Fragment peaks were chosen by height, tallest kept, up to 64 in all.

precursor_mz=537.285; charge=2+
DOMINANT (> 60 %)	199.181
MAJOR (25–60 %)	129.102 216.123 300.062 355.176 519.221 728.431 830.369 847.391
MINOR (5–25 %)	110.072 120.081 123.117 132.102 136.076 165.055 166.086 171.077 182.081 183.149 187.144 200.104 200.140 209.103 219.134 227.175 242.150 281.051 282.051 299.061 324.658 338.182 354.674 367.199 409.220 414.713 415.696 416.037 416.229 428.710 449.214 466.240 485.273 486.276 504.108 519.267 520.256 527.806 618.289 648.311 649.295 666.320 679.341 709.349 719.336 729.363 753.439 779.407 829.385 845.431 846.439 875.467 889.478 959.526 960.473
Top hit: LLQTVHAEY
Confidence: 99%
Modified residues: none; Formula: C49H76N12O15; Theoretical neutral mass: 1072.5553 Da; Matched intensity: 36%; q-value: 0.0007; Species: Homo sapiens; Neutral mass: 1072.555 Da; Order not shown by the fragments: H6-E8
Fragment annotation: {"182.081": "y1", "519.221": "y4", "618.289": "y5", "719.336": "y6", "847.391": "y7", "960.473": "y8", "227.175": "b2", "829.385": "y7-H2O", "830.369": "y7-NH3", "875.467": "b8-NH3", "199.181": "a2", "338.182": "int(TVH)", "409.220": "int(TVHA)", "466.240": "int(QTVH)", "110.072": "imm H", "136.076": "imm Y"}

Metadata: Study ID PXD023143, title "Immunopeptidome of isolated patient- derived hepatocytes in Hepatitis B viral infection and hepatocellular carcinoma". Organism: Homo sapiens. The sample: extract: HLA-I bound peptides (immunoprecipitation). Enzyme field: none; sample not digested. Instrument used: Orbitrap Fusion Lumos. Fragmentation used: HCD.